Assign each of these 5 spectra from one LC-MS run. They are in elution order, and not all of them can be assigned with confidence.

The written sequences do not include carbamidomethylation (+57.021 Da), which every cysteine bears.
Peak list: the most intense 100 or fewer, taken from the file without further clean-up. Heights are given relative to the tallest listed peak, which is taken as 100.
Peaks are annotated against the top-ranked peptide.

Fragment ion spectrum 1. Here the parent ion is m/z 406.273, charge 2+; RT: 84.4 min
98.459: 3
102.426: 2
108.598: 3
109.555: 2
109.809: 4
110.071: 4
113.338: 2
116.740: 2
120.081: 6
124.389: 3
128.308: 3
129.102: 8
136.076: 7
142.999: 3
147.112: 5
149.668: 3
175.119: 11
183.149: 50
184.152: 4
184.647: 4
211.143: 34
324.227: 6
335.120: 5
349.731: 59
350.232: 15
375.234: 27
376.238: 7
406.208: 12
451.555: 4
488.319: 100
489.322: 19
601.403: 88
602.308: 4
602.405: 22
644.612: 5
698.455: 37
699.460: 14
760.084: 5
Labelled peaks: 175.119 -> y1+; 375.234 -> y3+; 488.319 -> y4+; 601.403 -> y5+; 698.455 -> y6+; 349.731 -> y6++; 211.143 -> b2+; 324.227 -> b3+; 183.149 -> a2+; 184.152 -> a2+ M+1; 350.232 -> y6++ M+1; 376.238 -> y3+ M+1; 489.322 -> y4+ M+1; 602.405 -> y5+ M+1; 699.460 -> y6+ M+1
Possible peptides:
* LPLISLR (confidence 80%)

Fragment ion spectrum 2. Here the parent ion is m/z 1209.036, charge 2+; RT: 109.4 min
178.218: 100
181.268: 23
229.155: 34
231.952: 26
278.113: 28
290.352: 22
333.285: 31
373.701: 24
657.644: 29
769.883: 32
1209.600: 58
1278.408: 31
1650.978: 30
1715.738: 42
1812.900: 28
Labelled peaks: 1715.738 -> y15+; 278.113 -> b2+; 229.155 -> y2-NH3+
Possible peptides:
* NYDPVLPPMPEDIDDEEDSVK (confidence 60%)

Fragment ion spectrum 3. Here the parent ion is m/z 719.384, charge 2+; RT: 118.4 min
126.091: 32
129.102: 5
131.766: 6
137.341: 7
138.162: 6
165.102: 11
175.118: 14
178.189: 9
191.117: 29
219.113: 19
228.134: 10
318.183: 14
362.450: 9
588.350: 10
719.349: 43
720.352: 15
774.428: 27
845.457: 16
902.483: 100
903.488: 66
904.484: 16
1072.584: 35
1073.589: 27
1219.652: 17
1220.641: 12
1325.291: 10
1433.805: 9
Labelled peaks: no assignments
Possible peptides: unidentified

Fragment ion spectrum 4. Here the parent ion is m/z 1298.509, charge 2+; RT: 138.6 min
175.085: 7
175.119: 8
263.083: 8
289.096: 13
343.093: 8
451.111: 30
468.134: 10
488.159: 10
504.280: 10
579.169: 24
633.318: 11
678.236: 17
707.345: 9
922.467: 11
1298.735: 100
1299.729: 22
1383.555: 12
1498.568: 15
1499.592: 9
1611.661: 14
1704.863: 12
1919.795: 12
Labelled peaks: no assignments
Possible peptides: no peptide assigned

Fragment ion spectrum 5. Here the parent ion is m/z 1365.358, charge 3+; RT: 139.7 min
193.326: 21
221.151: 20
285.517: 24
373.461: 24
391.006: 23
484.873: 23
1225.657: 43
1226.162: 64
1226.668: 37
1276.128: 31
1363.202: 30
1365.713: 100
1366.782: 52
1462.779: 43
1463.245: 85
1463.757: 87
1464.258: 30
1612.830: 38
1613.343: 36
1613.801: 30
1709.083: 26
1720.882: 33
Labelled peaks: no assignments
Possible peptides: no peptide assigned

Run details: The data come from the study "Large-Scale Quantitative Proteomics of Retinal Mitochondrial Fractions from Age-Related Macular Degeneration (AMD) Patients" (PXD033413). The sample was obtained from Homo sapiens. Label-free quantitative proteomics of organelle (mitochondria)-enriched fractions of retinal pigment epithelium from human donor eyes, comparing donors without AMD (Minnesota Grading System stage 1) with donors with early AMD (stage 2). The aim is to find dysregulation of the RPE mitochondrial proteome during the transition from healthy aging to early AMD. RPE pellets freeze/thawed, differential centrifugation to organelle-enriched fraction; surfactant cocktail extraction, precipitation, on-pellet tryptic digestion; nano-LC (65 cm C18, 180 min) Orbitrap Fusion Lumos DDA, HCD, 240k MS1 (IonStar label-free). Experimental condition: material: retinal pigment epithelium, organelle-enriched fraction; clinical group: early AMD (Minnesota Grading System stage 2). Digest: trypsin. The experiment used Orbitrap Fusion Lumos as its mass spectrometer.